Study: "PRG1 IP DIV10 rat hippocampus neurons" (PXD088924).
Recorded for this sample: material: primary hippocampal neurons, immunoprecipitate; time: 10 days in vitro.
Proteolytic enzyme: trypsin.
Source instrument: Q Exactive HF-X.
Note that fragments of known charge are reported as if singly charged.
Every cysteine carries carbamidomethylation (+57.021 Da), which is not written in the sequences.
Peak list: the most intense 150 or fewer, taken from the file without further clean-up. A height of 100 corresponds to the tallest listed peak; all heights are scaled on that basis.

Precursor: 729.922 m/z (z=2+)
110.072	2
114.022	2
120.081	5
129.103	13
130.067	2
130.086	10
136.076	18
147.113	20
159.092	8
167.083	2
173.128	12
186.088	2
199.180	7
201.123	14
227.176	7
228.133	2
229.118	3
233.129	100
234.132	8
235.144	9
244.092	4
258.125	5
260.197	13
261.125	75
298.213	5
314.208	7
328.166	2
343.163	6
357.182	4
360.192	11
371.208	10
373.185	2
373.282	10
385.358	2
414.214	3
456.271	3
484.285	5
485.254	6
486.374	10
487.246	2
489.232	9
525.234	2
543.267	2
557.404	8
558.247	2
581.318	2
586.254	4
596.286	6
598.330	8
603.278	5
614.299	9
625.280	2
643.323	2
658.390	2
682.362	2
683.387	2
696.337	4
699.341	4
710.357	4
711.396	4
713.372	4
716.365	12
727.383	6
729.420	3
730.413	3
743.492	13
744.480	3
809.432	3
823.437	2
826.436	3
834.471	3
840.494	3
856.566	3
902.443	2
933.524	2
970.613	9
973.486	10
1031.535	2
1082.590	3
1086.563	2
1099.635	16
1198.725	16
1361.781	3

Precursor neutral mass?
1457.829 Da, found by subtracting 1.00728 from the m/z and multiplying the difference by 2.

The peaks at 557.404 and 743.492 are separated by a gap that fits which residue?
They sit 186.088 apart, and that matches tryptophan (W) (residue mass 186.079).

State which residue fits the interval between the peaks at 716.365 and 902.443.
Gap: 186.078 | Match: tryptophan (W) | Residue mass: 186.079

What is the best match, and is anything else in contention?
PYVENIWALLLK
Match probability: 0.99

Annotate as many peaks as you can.
a2 at 233.13 | b2 at 261.13 | y1 at 147.11 | immonium Y at 136.08 | y10 at 1198.73 | int(VE-CO) at 201.12 | y1-H2O at 129.10 | y6 at 743.49 | y2 at 260.20 | b6 at 716.37 | b3 at 360.19 | y3 at 373.28 | int(IWA) at 371.21 | b8 at 973.49 | y4 at 486.37 | y1-NH3 at 130.09 | y8 at 970.61 | b4 at 489.23 | y5 at 557.40 | a2 13C at 234.13 | immonium W at 159.09 | int(LL) at 227.18 | int(LL-CO) at 199.18 | int(NIWA) at 485.25 | int(VEN) at 343.16 | b5 at 603.28 | int(ALL) at 298.21 | int(WA) at 258.13 | b6-NH3 at 699.34 | int(EN) at 244.09 | b5-NH3 at 586.25 | y7 at 856.57 | int(NIW) at 414.21 | y11 at 1361.78 | int(VE) at 229.12 | int(NI) at 228.13 | b7 at 902.44 | b9 at 1086.56

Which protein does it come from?
Cullin-associated NEDD8-dissociated protein 1 (Cand1, P97536), residues 927 to 938.

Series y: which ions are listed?
y1, y2, y3, y4, y5, y6, y7, y8, y10 and y11.

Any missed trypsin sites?
There are none.